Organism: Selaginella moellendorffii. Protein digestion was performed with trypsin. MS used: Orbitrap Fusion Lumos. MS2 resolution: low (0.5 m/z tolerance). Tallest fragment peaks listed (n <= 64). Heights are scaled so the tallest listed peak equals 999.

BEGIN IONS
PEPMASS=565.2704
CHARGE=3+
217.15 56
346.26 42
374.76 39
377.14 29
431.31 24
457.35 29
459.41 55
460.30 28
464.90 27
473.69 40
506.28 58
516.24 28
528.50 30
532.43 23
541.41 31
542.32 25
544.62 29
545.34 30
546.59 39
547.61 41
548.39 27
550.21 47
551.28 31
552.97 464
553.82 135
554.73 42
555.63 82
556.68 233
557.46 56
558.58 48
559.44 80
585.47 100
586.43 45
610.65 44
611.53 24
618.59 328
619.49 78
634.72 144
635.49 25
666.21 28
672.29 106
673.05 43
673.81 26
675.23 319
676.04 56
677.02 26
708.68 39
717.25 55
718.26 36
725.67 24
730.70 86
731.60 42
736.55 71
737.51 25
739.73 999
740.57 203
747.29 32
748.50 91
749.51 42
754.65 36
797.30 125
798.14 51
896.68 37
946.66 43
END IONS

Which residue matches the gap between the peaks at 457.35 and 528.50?
Peak-to-peak difference 71.15; matches alanine (A), residue mass 71.04.

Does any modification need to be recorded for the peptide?
Modifications to report: none.

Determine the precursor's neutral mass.
That works out to 1692.789 Da: (m/z − 1.00728) × 3.

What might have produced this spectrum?
TDEITKEEYGAFYK 99%

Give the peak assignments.
739.73 → y12 2+
618.59 → y10 2+
675.23 → y11 2+
797.30 → y13 2+
585.47 → y5
748.50 → y6
555.63 → b9 2+
217.15 → b2
459.41 → b4
586.43 → y5 isotope
946.66 → b8
749.51 → y6 isotope
346.26 → b3
528.50 → y4
457.35 → y3

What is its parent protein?
Histidine kinase/HSP90-like ATPase domain-containing protein (SELMODRAFT_271009, D8RPR8), residues 277 to 290 (other genes whose proteins hold it: 1).

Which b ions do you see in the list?
b2, b3, b4, b8 and b9.